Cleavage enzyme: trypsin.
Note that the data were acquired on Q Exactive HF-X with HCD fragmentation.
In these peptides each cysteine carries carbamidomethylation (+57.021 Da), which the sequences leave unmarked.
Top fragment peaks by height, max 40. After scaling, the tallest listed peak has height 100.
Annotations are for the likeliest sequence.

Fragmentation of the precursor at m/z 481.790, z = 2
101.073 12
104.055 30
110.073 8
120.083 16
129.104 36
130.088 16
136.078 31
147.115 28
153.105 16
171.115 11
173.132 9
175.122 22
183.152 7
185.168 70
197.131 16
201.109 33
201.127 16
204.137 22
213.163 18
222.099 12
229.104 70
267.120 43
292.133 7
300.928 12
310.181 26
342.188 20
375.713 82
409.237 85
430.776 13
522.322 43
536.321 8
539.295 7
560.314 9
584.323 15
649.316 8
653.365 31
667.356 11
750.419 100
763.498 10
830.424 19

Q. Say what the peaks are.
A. 175.122 -> y1 +R, 409.237 -> y3 +PH, 522.322 -> y4 +I, 653.365 -> y5 +M, 750.419 -> y6 +P, 375.713 -> y6^2, 213.163 -> b2 +VI, 185.168 -> a2, 201.109 -> int(PM-CO), 229.104 -> int(PM), 342.188 -> int(IPM), 104.055 -> imm M, 110.073 -> imm H

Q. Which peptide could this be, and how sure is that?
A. VIPMIPHR
Confidence: 0.98

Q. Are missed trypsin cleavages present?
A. None.

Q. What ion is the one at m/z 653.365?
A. What appears at m/z 653.365 is y5, namely the last 5 residues (MIPHR), charge 1+.

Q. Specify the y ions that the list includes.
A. y1, y3, y4, y5 and y6.

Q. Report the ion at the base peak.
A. The annotation at m/z 750.419 is y6, which stands for the last 6 residues (PMIPHR), charge 1+.